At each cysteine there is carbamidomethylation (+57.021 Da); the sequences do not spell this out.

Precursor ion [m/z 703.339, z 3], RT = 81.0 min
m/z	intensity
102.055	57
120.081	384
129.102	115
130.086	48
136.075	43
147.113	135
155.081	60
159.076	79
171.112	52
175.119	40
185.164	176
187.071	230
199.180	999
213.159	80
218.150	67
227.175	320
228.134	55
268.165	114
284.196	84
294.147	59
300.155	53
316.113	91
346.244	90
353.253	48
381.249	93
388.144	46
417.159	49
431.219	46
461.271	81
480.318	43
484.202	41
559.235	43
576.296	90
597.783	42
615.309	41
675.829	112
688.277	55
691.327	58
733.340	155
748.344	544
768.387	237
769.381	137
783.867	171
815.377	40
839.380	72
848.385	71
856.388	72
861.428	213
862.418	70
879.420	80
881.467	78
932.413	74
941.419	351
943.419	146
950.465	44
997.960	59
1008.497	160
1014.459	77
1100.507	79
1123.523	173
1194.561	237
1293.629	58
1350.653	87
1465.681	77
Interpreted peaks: imm E 102.055, imm F 120.081, y(1)-H2O 129.102, y(1)-NH3 130.086, y(1) 147.113, int GE-CO 159.076, int LG 171.112, int GE 187.071, a(2) 199.180, y(2) 218.150, b(2) 227.175, int GVA 228.134, b(3) 284.196, int LGE 300.155, int GEE 316.113, y(3) 346.244, int GEET 417.159, y(8)++ 431.219, y(4) 461.271, y(5) 576.296, y(11)++ 597.783, y(13)++ 675.829, y(6) 691.327, y(14)++ 733.340, y(7) 748.344, y(15)++ 783.867, b(8) 815.377, y(16)-H2O++ 839.380, y(16)++ 848.385, y(8) 861.428, y(18)-H2O++ 932.413, y(18)++ 941.419, y(19)++ 997.960, y(9) 1008.497, b(11) 1100.507, y(10) 1123.523, y(11) 1194.561, y(12) 1293.629, y(13) 1350.653, y(14) 1465.681
Candidate: LLGEETN[Deamidated]GVADFLGDDDKAK [secure]
Modified residues: deamidation on N7
Formula: C90H142N22O36
Backbone bonds with an ion: 19 of 19
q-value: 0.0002
Observed mass: 2106.995 Da

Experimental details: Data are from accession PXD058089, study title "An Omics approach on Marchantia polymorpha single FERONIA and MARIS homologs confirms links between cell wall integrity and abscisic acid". Sampled organism(s): Marchantia polymorpha. The sample: run type: fraction series; material: thallus with rhizoids; pooled conditions: Tak-1, Tak-2, Mpfer-1, Mpmri-1; extract: strong cation exchange fractionation; fraction: SCX fraction 5. Protease: trypsin. MS2 spectra: HCD, acquired on Q Exactive Plus.